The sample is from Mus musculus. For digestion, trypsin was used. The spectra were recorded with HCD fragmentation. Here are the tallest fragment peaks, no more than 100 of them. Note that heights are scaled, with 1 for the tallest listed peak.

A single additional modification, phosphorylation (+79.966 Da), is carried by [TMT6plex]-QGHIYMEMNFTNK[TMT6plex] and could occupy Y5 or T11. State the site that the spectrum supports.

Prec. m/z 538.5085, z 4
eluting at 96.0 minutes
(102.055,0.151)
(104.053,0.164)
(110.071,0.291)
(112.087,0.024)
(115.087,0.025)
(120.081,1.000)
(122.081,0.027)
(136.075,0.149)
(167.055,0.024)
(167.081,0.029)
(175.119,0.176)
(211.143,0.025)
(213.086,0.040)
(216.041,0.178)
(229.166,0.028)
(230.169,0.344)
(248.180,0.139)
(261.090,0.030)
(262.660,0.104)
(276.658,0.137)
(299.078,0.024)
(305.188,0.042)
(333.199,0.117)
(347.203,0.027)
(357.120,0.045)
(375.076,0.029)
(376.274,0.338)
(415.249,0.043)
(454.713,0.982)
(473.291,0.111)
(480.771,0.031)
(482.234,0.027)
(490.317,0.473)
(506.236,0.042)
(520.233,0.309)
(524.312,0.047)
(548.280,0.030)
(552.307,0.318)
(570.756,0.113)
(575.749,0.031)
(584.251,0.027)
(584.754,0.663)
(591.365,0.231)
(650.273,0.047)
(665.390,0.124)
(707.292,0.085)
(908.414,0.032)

Looking at b5^2 at 454.713, b6^2 at 520.233 and b7^2 at 584.754, the match is with Y5, not with T11. The peptide is [TMT6plex]-QGHIY[Phospho]MEMNFTNK[TMT6plex], with the modification on Y5.

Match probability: 99%
Explained peaks: 376.274 is y1, 490.317 is y2, 591.365 is y3, 415.249 is b2, 552.307 is b3, 276.658 is b3^2, 665.390 is b4, 333.199 is b4^2, 908.414 is b5, 454.713 is b5^2, 520.233 is b6^2, 584.754 is b7^2, 650.273 is b8^2, 707.292 is b9^2, 473.291 is y2-NH3, 575.749 is b7-H2O^2, 524.312 is a3, 261.090 is internal ME, 357.120 is internal IY[Phospho], 375.076 is internal Y[Phospho]M, 102.055 is imm(E), 104.053 is imm(M), 110.071 is imm(H), 120.081 is imm(F), 136.075 is imm(Y), 216.041 is imm(Y(ph)), 230.169 is cleaved tag